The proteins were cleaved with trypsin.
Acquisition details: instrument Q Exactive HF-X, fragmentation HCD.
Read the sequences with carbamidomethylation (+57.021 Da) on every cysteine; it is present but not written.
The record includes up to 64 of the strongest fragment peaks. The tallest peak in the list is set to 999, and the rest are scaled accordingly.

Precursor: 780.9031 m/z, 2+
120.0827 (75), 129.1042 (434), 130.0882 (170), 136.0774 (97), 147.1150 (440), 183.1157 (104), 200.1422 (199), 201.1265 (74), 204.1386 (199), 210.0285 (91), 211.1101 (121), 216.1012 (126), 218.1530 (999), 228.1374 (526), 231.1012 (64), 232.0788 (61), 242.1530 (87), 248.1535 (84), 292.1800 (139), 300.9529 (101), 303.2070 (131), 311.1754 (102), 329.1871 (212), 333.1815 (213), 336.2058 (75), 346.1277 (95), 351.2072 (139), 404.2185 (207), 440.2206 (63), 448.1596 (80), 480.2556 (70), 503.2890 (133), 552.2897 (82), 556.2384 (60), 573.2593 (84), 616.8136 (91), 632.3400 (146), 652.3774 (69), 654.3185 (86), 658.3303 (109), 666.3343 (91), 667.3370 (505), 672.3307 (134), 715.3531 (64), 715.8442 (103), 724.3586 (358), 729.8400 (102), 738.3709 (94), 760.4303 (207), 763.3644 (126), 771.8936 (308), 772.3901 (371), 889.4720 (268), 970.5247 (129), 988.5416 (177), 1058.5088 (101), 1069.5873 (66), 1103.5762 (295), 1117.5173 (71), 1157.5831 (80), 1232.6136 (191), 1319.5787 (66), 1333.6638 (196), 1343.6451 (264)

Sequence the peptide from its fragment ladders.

Taking the precursor at m/z 780.9031 with its charge of 2+, we get a neutral mass of 1559.792 Da.

Starting from water plus a proton (19.018), the y series reads from the C-terminus:
y1 147.1150: +128.0972 = K
y2 218.1530: +71.0380 = A
y3 333.1815: +115.0285 = D
y4 404.2185: +71.0370 = A
y5 503.2890: +99.0705 = V
y6 632.3400: +129.0510 = E
y7 760.4303: +128.0903 = K
y8 889.4720: +129.0417 = E
y9 988.5416: +99.0696 = V
y10 1103.5762: +115.0346 = D
y11 1232.6136: +129.0374 = E
y12 1333.6638: +101.0502 = T
MH+ minus the last y ion: 227.14 = perhaps A + R, or L/I + N, or Q + V (order unknown)

b-ion series, N-terminus onward, starting at 1.007 (a proton):
b2 228.1374: +227.1301 = perhaps A + R, or L/I + N, or Q + V (order unknown)
b3 329.1871: +101.0497 = T
b5 573.2593: +244.0722 = perhaps D + E, or M(+15.99) + P (order unknown)
b6 672.3307: +99.0714 = V
b(n) 1058.5088: +386.1781 = residues not identified by this step
b(n) 1157.5831: +99.0743 = V
b(n) 1343.6451: +186.0620 = perhaps W, or A + D, or E + G (order unknown)
From the final b ion to the full peptide (MH+, water subtracted): 199.14 = perhaps A + K (order unknown)

Reading, N- to C-terminus: <gap 227.1301>TEDVEKEVADAK (unresolved stretches are given as masses).

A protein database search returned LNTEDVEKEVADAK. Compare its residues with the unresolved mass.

227.1301 = LN (calculated 227.127)
The peptide's calculated mass is 1559.768 Da.

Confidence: 99%
Explained peaks:
y1-H2O+ 129.1042
y1-NH3+ 130.0882
y1+ 147.1150
a2+ 200.1422
y2-NH3+ 201.1265
b2-NH3+ 211.1101
int NT 216.1012
y2+ 218.1530
b2+ 228.1374
int TE 231.1012
b3-H2O+ 311.1754
b3+ 329.1871
y3+ 333.1815
int TED 346.1277
y4+ 404.2185
b4-H2O+ 440.2206
y5+ 503.2890
y10++ 552.2897
b5-NH3+ 556.2384
b5+ 573.2593
y11++ 616.8136
y6+ 632.3400
b6-H2O+ 654.3185
y12-H2O++ 658.3303
y12++ 667.3370
b6+ 672.3307
y13-H2O++ 715.3531
y13-NH3++ 715.8442
y13++ 724.3586
y7+ 760.4303
p-H2O++ 771.8936
p-NH3++ 772.3901
y8+ 889.4720
y9-H2O+ 970.5247
y9+ 988.5416
b9+ 1058.5088
y10+ 1103.5762
b10+ 1157.5831
y11+ 1232.6136
y12+ 1333.6638
b12+ 1343.6451